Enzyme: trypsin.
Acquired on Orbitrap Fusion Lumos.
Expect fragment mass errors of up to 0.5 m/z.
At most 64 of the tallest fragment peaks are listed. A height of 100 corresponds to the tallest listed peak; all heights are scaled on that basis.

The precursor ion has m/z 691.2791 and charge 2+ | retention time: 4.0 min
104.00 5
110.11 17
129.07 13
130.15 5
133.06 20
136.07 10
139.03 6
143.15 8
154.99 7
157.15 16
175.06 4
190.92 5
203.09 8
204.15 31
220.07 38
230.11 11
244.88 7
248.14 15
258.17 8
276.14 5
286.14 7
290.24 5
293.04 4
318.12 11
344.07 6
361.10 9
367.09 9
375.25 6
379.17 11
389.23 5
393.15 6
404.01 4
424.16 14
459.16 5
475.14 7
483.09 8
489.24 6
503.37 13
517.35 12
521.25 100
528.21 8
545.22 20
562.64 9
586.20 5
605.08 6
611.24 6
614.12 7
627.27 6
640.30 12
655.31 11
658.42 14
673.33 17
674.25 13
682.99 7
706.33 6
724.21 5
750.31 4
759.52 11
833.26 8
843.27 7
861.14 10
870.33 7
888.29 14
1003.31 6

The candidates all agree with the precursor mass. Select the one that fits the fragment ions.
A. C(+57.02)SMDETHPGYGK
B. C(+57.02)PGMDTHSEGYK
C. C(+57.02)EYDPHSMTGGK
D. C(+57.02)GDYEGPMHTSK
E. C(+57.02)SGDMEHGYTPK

C(+57.02)SMDETHPGYGK (A). The number of matched b and y ions is 13 for A, 5 for B, 3 for C, 2 for D and 2 for E.

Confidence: very high, 99%
Peak annotations:
ion	m/z
y2	204.15
y3	367.09
y4	424.16
y5	521.25
y6	658.42
y7	759.52
y8	888.29
y9	1003.31
y11^2	611.24
b2	248.14
b3	379.17
b6	724.21
b7	861.14
y1-H2O	129.07
y5-H2O	503.37
y8-H2O	870.33
b2-H2O	230.11
b3-H2O	361.10
b5-H2O	605.08
b6-H2O	706.33
b7-H2O	843.27
a1	133.06
a2	220.07
a7	833.26
M immonium	104.00
H immonium	110.11
Y immonium	136.07